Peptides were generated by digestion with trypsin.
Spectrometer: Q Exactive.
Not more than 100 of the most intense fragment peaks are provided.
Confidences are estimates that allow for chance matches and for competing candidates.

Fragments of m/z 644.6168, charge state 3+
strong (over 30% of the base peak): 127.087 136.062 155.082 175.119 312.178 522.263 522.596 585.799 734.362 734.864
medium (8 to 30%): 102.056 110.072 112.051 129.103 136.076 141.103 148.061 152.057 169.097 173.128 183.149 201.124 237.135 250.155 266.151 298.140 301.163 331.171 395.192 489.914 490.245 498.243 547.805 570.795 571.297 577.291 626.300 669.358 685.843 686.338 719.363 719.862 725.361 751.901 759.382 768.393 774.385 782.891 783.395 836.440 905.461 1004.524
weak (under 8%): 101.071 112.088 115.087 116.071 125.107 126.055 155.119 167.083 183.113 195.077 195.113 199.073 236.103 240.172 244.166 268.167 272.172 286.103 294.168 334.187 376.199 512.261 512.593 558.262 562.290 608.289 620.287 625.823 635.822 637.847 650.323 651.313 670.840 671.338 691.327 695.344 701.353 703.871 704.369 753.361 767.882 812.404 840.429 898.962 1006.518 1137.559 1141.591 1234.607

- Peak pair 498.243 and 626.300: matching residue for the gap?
  With a residue mass of 128.059, glutamine (Q) matches the gap of 128.057.

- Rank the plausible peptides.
  LSES[+79.9663]PVHVS[+79.9663]PIQADHR
Reliability: 95%
Lower-ranked matches: -

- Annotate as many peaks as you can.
  312.178: y2, 175.119: y1, 110.072: imm. H, 173.128: a2, 571.297: y10-H3PO4 2+, 626.300: y5, 836.440: y7, 201.124: b2, 1004.524: y9-H3PO4, 102.056: imm. E, 498.243: y4, 905.461: y8-H3PO4, 669.358: y12-H3PO4 2+, 183.113: b2-H2O, 112.088: imm. R-NH3, 101.071: imm. Q, 1141.591: y10-H3PO4, 620.287: y10 2+, 294.168: y2-H2O, 608.289: y5-H2O, 334.187: internal PVH

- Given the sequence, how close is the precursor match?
  Calculated m/z 644.6186 implies an error of -2.8 ppm.

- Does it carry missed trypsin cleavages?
  None present.